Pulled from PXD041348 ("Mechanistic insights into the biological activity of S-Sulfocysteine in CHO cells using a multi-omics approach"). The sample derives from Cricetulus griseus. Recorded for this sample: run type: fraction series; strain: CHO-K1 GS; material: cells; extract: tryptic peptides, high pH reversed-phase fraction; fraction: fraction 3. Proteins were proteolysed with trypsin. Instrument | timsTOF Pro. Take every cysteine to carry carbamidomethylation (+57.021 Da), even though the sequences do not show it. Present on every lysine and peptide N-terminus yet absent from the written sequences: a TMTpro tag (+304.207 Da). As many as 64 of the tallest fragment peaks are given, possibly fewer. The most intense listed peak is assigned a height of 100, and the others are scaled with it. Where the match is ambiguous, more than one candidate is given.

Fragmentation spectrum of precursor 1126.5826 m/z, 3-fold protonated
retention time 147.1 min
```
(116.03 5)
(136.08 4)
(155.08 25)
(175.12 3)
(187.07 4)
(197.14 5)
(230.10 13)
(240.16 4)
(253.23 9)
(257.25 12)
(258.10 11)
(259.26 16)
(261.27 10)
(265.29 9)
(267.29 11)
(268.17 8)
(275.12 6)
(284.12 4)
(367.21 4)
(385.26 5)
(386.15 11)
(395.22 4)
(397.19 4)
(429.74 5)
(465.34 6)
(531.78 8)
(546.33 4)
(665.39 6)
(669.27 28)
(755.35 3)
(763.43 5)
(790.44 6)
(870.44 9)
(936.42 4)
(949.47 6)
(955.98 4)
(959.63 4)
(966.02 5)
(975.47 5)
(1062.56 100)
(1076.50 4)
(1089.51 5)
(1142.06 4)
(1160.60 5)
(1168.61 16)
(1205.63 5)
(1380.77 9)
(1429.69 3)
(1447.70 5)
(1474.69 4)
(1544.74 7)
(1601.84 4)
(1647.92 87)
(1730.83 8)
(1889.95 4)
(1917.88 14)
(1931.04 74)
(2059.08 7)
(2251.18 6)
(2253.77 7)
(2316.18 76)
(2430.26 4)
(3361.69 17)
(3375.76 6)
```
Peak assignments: b7 (1062.56); y15 (1647.92); y21 (2316.18); y18 (1931.04); PCQPGE internal (669.27); PG internal (155.08); y10 (1168.61); PCQ internal (386.15); y7 (870.44); y12 (1380.77); PGL internal (268.17); b13 (1730.83); y19 (2059.08); b11 (1544.74); b6 (949.47); y18++ (966.02); y3 (385.26); b10 (1447.70); PGE internal (284.12); GE internal (187.07); y1 (175.12); b10-H2O (1429.69)
Leading candidate: DAQGLCIPCQPGEPGLLVGQINQQDPLR (fairly confident)
Formula: C138[13C]7H238N40[15N]2O46S2; Error: +2.0 ppm; Matched intensity: 64%; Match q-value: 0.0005